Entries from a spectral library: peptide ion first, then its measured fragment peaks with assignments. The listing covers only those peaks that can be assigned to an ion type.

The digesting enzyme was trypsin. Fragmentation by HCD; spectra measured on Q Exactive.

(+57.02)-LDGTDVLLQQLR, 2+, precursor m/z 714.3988
	101.0716;213 (Imm-Q)
	143.1182;999 (a1)
	171.1130;106 (b1)
	175.1194;459 (y1)
	258.1454;162 (a2)
	286.1400;272 (b2)
	288.2031;128 (y2)
	343.1610;123 (b3)
	544.3253;185 (y4)
	559.2325;195 (b5)
	657.4080;239 (y5)
	705.4015;89 (precursor-H2O(2+))
	770.4915;288 (y6)
	869.5629;136 (y7)
	1142.6543;347 (y10)
	1257.6827;245 (y11)
Match probability: 85%

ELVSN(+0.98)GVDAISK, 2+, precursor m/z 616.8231
	86.0972;977 (Imm-L/I)
	102.0556;269 (a1)
	129.1025;258 (y1-H2O)
	130.0865;95 (y1-NH3)
	147.1128;219 (y1)
	157.1338;710 (internal AI-CO)
	159.1128;91 (internal VS-CO)
	173.1288;82 (internal IS-CO)
	185.1286;457 (internal AI)
	187.1087;128 (internal VS)
	201.1234;131 (internal IS)
	215.1393;924 (a2)
	225.1234;182 (b2-H2O)
	234.1451;223 (y2)
	243.1340;878 (b2)
	324.1948;146 (b3-H2O)
	329.2194;152 (y3-H2O)
	342.2066;76 (b3)
	347.2300;88 (y3)
	418.2670;92 (y4)
	689.3854;381 (y7)
	804.4109;280 (y8)
	873.4340;81 (y9-H2O)
	891.4423;999 (y9)
	990.5113;424 (y10)
Match probability: 99%

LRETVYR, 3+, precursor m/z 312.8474
	72.0816;828 (Imm-V)
	74.0609;83 (Imm-T)
	84.0451;97 (Imm-E-H2O)
	86.0971;666 (Imm-L/I)
	102.0554;50 (Imm-E)
	112.0877;33 (Imm-R-NH3)
	136.0758;405 (Imm-Y)
	157.1092;39 (y1-H2O)
	158.0923;61 (y1-NH3)
	169.5955;36 (y2(2+))
	175.1191;372 (y1)
	241.6403;56 (b4-H2O(2+))
	250.6462;36 (b4(2+))
	253.1661;109 (b2-NH3)
	270.1924;72 (b2)
	321.1556;89 (y2-NH3)
	338.1819;999 (y2)
	371.2400;29 (a3)
	399.2367;67 (b3)
	403.2190;60 (y6-H2O(2+))
	412.2251;134 (y6(2+))
	437.2527;150 (y3)
	472.2895;99 (a4)
	482.2725;136 (b4-H2O)
	500.2831;339 (b4)
Match probability: 99%